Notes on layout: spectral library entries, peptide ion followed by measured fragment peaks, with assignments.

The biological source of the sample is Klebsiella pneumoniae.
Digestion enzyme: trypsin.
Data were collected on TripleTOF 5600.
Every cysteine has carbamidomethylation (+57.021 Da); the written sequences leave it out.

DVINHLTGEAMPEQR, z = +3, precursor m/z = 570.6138
<peaks>
120.081 <19>
127.087 <7>
129.102 <23>
130.066 <7>
130.087 <10>
136.062 <32>
136.076 <3>
147.113 <12>
159.092 <7>
167.093 <3>
169.134 <8>
175.119 <15> (y1)
187.072 <3> (internal-GE)
187.092 <3>
187.108 <42> (a2)
197.128 <7>
199.108 <6> (internal-PE-CO)
201.087 <3> (internal-EA)
215.102 <9> (b2)
216.135 <3>
221.104 <6>
223.155 <3>
227.102 <6> (internal-PE)
234.145 <15>
249.099 <20>
252.109 <8> (internal-NH)
265.140 <24> (y4^2)
286.150 <6> (y2-NH3)
303.177 <39> (y2)
312.051 <3>
348.167 <11>
355.118 <3>
355.160 <3> (internal-PEQ)
365.192 <19> (internal-INH)
378.096 <3>
407.193 <3>
410.025 <3>
420.225 <6>
428.038 <7>
432.221 <12> (y3)
491.178 <3>
512.247 <8> (y4-NH3)
529.273 <100> (y4)
544.285 <7>
551.291 <4> (a5)
567.291 <3>
579.289 <11> (b5)
605.258 <8>
660.315 <9> (y5)
669.255 <25>
671.267 <3>
692.369 <11> (b6)
693.380 <7>
731.349 <11> (y6)
765.382 <3>
782.338 <8>
793.415 <3> (b7)
917.421 <3> (y8)
918.407 <6>
947.431 <6>
979.483 <10> (b9)
1018.479 <12>
1019.461 <6>
1050.524 <9> (b10)
</peaks>
Chance of being right: 99%

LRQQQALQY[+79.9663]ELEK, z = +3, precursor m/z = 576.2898
<peaks>
120.082 <12>
129.095 <2>
129.102 <19> (y1-H2O)
130.087 <7> (y1-NH3)
136.052 <4>
136.062 <100>
136.076 <16> (imm. Y)
141.103 <16>
146.094 <2>
147.113 <7> (y1)
157.134 <2>
169.098 <22>
169.134 <13>
171.150 <3>
175.119 <7>
197.129 <15>
199.145 <2>
201.089 <3>
204.136 <3>
226.118 <4>
243.112 <3>
246.182 <5>
248.882 <3>
249.161 <3>
253.167 <3> (b2-NH3)
258.145 <5> (y2-H2O)
263.659 <10> (b4^2)
268.165 <18>
272.171 <5>
293.100 <4>
296.196 <15>
312.050 <12>
325.187 <4>
327.687 <3> (b5^2)
330.060 <13>
339.239 <5>
355.068 <6>
361.208 <4>
367.233 <15>
373.080 <5>
389.239 <5> (y3)
428.036 <14>
440.213 <19>
451.995 <3>
476.090 <4>
484.112 <18>
500.102 <4>
526.311 <12> (b4)
531.959 <6>
539.282 <5>
614.224 <4>
654.371 <5> (b5)
669.257 <4>
685.386 <43>
697.409 <22> (a6)
725.404 <14> (b6)
761.317 <21> (y5)
784.458 <13>
872.348 <15> (y6-NH3)
883.519 <13>
</peaks>
Chance of being right: 99%